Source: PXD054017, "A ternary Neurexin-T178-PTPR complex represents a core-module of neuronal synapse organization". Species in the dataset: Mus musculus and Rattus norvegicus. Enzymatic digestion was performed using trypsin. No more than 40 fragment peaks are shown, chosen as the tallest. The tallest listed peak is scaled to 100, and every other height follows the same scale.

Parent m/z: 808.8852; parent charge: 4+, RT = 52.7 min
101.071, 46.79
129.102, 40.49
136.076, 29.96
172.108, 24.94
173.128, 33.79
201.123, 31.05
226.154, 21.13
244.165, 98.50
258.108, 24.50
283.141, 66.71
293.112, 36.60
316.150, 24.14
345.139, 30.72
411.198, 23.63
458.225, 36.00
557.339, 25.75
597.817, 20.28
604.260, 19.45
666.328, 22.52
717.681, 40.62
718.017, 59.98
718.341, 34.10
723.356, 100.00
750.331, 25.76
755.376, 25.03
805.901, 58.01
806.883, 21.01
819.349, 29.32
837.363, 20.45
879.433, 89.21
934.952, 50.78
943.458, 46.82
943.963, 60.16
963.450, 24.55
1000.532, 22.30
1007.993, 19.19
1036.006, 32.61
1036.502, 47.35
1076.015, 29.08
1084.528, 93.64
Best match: LSQEYESIDPGQQFTWEH[Carbamidomethyl]SNLEANKPK
Certainty: likely, 65%
Other contenders: another sequence or form [long shot, 35%]
Observed mass: 3231.512 Da
Assigned peaks:
244.165,y2
557.339,y5
597.817,y10(2+)
755.376,y12(2+)
805.901,y13(2+)
879.433,y14(2+)
943.458,y15(2+)
1036.006,y17(2+)
1084.528,y18(2+)
723.356,y18(3+)
201.123,b2
458.225,b4
750.331,b6
837.363,b7
129.102,y1-H2O
226.154,y2-H2O
934.952,y15-NH3(2+)
1076.015,y18-NH3(2+)
604.260,b5-NH3
819.349,b7-H2O
173.128,a2
258.108,internal-QE
283.141,internal-PGQ
293.112,internal-EY
316.150,internal-SID
345.139,internal-SQE
411.198,internal-PGQQ
101.071,Imm-Q
136.076,Imm-Y
943.963,y15(2+) M+1
1036.502,y17(2+) M+1